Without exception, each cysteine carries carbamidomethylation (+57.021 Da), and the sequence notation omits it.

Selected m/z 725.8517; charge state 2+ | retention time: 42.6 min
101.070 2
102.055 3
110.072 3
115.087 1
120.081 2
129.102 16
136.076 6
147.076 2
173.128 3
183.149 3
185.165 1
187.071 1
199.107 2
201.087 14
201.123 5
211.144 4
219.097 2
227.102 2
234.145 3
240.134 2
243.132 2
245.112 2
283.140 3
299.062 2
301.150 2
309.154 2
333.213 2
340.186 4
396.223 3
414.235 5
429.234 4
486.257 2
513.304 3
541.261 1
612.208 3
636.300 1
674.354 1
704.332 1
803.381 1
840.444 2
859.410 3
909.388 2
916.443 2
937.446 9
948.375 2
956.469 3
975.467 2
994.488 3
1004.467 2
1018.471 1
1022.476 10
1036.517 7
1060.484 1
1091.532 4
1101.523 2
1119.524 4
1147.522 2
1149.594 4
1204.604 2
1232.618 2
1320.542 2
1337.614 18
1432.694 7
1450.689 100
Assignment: LSGETAKGDYPLEA, probability 90%
Theoretical neutral mass: 1449.6987 Da
Error: -6.8 ppm
Explained intensity: 30%
Bonds covered: 6 of 13
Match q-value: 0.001
Protein: Pyruvate kinase PKM (Pkm, P52480)
Location: 361-374
Organism: Mus musculus
Measured neutral mass: 1449.689 Da
Order taken from the database: G3-D9, E13-A14
Labelled peaks:
102.055	E immonium
136.076	Y immonium
173.128	a2
201.087	y2-H2O
201.123	b2
219.097	y2
240.134	b3-H2O
301.150	int. KGD
340.186	int. PLE
429.234	y4
541.261	b6-H2O
859.410	b9
994.488	a10
1004.467	b10-H2O
1022.476	b10
1091.532	a11
1101.523	b11-H2O
1119.524	b11
1232.618	b12
1337.614	y13

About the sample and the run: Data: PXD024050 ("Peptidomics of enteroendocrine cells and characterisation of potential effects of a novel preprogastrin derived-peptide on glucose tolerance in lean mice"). The specimen is from Mus musculus. A protease was not used on the sample before the peptides were measured. The data come from Q Exactive.